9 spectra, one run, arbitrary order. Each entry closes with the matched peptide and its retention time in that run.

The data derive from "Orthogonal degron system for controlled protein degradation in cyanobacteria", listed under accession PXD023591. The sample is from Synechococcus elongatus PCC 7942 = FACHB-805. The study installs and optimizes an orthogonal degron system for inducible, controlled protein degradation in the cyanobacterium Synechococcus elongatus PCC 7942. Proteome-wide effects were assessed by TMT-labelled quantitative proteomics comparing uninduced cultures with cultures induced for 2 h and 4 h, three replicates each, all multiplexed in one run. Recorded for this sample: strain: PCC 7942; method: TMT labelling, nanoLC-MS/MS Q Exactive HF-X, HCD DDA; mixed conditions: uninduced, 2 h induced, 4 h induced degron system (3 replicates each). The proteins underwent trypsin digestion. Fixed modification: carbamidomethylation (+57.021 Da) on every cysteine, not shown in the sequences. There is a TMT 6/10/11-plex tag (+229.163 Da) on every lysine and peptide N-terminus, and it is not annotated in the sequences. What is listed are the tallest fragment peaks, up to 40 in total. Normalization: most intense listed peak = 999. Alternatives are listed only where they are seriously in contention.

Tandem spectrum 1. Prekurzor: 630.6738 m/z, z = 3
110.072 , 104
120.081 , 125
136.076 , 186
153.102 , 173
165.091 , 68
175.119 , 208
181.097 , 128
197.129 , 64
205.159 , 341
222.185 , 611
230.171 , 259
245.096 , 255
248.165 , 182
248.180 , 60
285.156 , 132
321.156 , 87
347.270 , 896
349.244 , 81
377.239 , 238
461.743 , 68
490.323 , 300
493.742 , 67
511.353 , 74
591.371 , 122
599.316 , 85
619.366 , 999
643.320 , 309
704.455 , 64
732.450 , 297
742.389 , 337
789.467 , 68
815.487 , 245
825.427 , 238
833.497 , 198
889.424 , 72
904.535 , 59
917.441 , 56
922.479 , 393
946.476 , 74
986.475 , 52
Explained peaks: 175.12 y1 +R; 643.32 y5; 742.39 y6 +V; 889.42 y7 +M[Oxidation]; 986.48 y8 +P; 493.74 y8^2; 377.24 b1 +F; 490.32 b2 +L; 619.37 b3 +E; 732.45 b4 +I; 833.50 b5 +T; 904.54 b6 +A; 321.16 y2-NH3; 825.43 y7-CH4SO; 922.48 y8-CH4SO; 461.74 y8-CH4SO^2; 815.49 b5-H2O; 349.24 a1; 591.37 a3; 704.46 a4; 245.10 PM[Oxidation] internal; 120.08 F immonium; 136.08 Y immonium; 230.17 cleaved tag
Peptide: FLEITAPM[Oxidation]VGTFYR
Posterior probability: 99%
Retention time: 84.1 min

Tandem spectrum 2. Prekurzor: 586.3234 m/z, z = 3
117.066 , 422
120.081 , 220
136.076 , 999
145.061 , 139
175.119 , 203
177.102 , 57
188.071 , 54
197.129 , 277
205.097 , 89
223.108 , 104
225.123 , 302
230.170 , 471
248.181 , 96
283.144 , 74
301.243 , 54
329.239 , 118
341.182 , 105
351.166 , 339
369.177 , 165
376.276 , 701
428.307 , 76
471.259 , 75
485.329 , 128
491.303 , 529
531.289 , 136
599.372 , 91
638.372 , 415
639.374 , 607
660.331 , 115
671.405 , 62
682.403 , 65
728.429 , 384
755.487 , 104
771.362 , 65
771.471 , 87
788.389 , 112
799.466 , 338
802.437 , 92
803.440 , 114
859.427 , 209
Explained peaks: 175.12 y1 +R; 531.29 y4 +LQD; 660.33 y5 +E; 788.39 y6 +Q; 859.43 y7 +A; 329.24 b1 +V; 428.31 b2 +V; 485.33 b3 +G; 671.41 b4 +W; 728.43 b5 +G; 799.47 b6 +A; 771.36 y6-NH3; 301.24 a1; 771.47 a6; 230.17 cleaved tag
Peptide: VVGWGAVAQELQDR
Posterior probability: 99%
Retention time: 74.6 min

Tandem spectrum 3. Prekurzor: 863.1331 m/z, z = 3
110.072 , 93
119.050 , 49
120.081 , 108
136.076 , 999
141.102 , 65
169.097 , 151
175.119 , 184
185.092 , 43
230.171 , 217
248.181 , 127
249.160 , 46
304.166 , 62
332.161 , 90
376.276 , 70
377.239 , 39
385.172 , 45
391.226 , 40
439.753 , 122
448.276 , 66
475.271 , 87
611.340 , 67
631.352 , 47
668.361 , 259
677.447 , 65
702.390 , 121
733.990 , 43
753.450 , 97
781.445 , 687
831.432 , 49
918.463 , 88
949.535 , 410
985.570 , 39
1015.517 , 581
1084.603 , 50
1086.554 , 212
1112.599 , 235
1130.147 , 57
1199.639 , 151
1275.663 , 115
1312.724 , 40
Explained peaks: 175.12 y1 +R; 631.35 y6; 702.39 y7 +A; 831.43 y8 +E; 918.46 y9 +S; 1015.52 y10 +P; 1086.55 y11 +A; 1199.64 y12 +I; 1312.72 y13 +I; 377.24 b1 +F; 448.28 b2 +A; 611.34 b3 +Y; 668.36 b4 +G; 781.45 b5 +L; 949.54 b7 +PA; 1112.60 b8 +Y; 1275.66 b9 +Y; 753.45 a5; 1084.60 a8; 141.10 PA-CO internal; 169.10 PA internal; 185.09 PS internal; 332.16 PAY internal; 385.17 APSE internal; 120.08 F immonium; 136.08 Y immonium; 230.17 cleaved tag
Peptide: FAYGLPAYYIIAPSEASANLAR
Posterior probability: 99%
Retention time: 93.9 min

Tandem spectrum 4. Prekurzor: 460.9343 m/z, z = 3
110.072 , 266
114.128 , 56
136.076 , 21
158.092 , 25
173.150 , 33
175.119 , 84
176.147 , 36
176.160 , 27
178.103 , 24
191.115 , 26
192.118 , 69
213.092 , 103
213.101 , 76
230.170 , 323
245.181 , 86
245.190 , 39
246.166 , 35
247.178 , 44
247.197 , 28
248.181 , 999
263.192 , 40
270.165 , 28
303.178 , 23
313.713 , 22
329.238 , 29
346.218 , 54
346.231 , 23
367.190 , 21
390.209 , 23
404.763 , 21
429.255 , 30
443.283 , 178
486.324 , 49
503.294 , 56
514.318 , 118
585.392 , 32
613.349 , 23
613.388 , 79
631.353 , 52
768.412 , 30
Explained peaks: 175.12 y1 +R; 390.21 y3 +TN; 503.29 y4 +I; 631.35 y5 +Q; 768.41 y6 +H; 329.24 b1 +V; 443.28 b2 +N; 514.32 b3 +A; 613.39 b4 +V; 158.09 y1-NH3; 486.32 a3; 585.39 a4; 110.07 H immonium; 230.17 cleaved tag
Peptide: VNAVHQITNR
Posterior probability: 99%
Retention time: 23.3 min

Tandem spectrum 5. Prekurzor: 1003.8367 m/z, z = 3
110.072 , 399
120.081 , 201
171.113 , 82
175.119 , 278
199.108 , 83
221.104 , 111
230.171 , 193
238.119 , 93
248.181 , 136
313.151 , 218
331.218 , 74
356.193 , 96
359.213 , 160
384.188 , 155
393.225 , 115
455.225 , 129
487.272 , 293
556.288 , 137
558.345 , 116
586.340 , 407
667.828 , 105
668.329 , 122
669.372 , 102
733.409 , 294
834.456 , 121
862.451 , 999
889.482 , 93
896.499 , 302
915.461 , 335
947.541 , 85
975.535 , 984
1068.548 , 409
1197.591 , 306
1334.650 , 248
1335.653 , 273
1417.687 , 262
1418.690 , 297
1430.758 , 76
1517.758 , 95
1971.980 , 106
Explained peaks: 175.12 y1 +R; 393.23 y3 +FA; 556.29 y4 +Y; 669.37 y5 +L; 896.50 y7 +NL; 1068.55 y9 +GD; 1197.59 y10 +E; 1334.65 y11 +H; 667.83 y11^2; 359.21 b1 +E; 487.27 b2 +Q; 586.34 b3 +V; 733.41 b4 +F; 862.45 b5 +E; 975.54 b6 +L; 1417.69 y12-CH4SO; 331.22 a1; 558.35 a3; 834.46 a5; 947.54 a6; 171.11 AV internal; 199.11 PT internal; 313.15 PTGG internal; 384.19 PTGGA internal; 455.23 PTGGAA internal; 110.07 H immonium; 120.08 F immonium; 230.17 cleaved tag; 668.33 y11^2 isotope; 1335.65 y11 isotope; 1418.69 y12-CH4SO isotope
Peptide: EQVFELPTGGAAVM[Oxidation]HEGDNLLYFAR
Posterior probability: 99%
Retention time: 80.1 min

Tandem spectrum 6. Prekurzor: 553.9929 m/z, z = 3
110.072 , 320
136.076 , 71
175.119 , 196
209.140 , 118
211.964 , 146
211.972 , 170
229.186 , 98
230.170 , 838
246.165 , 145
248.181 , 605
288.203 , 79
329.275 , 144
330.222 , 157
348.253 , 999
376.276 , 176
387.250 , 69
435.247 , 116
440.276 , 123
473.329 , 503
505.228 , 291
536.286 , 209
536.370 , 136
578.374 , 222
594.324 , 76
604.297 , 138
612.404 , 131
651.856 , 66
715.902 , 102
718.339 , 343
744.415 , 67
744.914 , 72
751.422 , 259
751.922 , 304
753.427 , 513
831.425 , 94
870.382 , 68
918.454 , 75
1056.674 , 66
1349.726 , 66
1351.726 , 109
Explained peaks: 376.28 y1 +K; 473.33 y2 +P; 1056.67 y7; 578.37 y8^2 +V; 505.23 b2 +CD; 604.30 b3 +V; 718.34 b4 +N; 831.43 b5 +I; 918.45 b6 +S; 594.32 b8^2 +IR; 612.40 y3-NH3; 230.17 cleaved tag
Peptide: CDVNISIRPK
Posterior probability: 99%
Retention time: 39.4 min

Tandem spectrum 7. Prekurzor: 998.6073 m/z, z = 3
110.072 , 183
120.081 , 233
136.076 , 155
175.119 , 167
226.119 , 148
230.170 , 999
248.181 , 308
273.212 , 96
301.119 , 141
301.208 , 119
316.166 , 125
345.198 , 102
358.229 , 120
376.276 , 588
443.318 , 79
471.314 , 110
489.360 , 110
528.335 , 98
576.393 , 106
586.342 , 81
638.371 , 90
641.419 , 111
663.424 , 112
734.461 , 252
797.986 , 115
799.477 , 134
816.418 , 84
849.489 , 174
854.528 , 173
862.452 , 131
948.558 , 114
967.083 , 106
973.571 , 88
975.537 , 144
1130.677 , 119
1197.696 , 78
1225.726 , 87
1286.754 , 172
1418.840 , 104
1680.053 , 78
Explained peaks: 376.28 y1 +K; 489.36 y2 +L; 576.39 y3 +S; 663.42 y4 +S; 734.46 y5 +A; 849.49 y6 +D; 948.56 y7 +V; 1286.75 y10 +PQL; 301.21 b1 +A; 358.23 b2 +G; 471.31 b3 +L; 528.34 b4 +G; 641.42 b5 +L; 973.57 b8 +FAN; 797.99 b14^2; 854.53 b15^2 +L; 967.08 b17^2 +PQ; 1130.68 b20^2 +LVD; 1225.73 b10-NH3; 273.21 a1; 443.32 a3; 226.12 PQ internal; 120.08 F immonium; 230.17 cleaved tag
Peptide: AGLGLFANLRPAAILPQLVDASSLK
Posterior probability: 99%
Retention time: 100.4 min

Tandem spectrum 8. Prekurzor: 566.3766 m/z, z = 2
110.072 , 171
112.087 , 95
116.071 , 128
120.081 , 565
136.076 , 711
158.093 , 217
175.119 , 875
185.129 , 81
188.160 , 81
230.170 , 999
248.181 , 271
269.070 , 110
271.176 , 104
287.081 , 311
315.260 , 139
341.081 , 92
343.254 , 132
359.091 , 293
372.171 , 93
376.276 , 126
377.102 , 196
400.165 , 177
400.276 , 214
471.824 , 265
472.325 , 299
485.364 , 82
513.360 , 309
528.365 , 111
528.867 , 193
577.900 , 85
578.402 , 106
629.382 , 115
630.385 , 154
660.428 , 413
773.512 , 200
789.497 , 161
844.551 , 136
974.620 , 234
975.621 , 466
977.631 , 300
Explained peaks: 175.12 y1 +R; 472.33 y4 +LAL; 789.50 y7 +GLF; 343.25 b1 +L; 400.28 b2 +G; 513.36 b3 +L; 660.43 b4 +F; 773.51 b5 +L; 844.55 b6 +A; 158.09 y1-NH3; 271.18 y2-NH3; 315.26 a1; 485.36 a3; 112.09 R-NH3 immonium; 120.08 F immonium; 230.17 cleaved tag
Peptide: LGLFLALR
Posterior probability: 99%
Retention time: 84.7 min

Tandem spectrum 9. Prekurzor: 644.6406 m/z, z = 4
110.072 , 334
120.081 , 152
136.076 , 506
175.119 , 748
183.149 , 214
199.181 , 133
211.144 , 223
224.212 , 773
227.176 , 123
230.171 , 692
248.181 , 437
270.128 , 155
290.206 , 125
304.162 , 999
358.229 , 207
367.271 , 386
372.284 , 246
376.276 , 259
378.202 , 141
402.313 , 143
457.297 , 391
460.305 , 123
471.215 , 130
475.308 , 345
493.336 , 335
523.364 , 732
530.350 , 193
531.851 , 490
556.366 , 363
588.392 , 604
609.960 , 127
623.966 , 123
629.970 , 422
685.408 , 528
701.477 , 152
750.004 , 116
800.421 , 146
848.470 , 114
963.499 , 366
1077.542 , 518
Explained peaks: 376.28 y1 +K; 367.27 y2^2 +K; 475.31 y4^2 +TD; 531.85 y5^2 +L; 588.39 y6^2 +L; 701.48 y8^2 +LI; 750.00 y9^2 +P; 358.23 b1 +Q; 457.30 b2 +V; 556.37 b3 +V; 685.41 b4 +E; 848.47 b5 +Y; 963.50 b6 +D; 1077.54 b7 +N; 183.15 PL-CO internal; 199.18 LI-CO internal; 211.14 PL internal; 227.18 LI internal; 136.08 Y immonium; 230.17 cleaved tag
Peptide: QVVEYDNPLILLTDKK
Posterior probability: 99%
Retention time: 80.7 min